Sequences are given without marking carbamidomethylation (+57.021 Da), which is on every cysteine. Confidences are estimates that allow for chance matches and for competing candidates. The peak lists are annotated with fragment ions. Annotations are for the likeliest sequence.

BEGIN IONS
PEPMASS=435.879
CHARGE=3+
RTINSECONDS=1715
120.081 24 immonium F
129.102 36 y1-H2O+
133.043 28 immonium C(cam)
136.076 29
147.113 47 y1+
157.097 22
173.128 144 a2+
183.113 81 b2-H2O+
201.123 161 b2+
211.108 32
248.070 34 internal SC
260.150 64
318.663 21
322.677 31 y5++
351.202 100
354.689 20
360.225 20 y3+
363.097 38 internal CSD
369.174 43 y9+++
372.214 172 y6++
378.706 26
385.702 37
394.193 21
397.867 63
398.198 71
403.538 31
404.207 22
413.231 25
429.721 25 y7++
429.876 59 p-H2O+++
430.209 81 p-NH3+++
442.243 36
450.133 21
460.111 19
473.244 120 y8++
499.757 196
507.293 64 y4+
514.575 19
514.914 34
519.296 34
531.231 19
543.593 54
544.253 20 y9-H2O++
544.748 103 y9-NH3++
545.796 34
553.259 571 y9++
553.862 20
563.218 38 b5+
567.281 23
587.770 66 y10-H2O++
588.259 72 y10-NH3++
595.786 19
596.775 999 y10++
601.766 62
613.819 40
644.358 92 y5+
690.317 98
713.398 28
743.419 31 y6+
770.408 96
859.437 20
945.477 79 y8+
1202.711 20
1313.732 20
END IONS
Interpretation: LSCSDVHFNVK
Confidence: 99%
Alternatives: none found
Elemental formula: C56H88N16O18S
Cleavages seen: 9 of 10
Observed mass: 1304.615 Da
Residues the ladder does not order: N9-V10

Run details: Experimental condition: run type: standard. Fragmentation method: HCD. Material: synthetic peptides.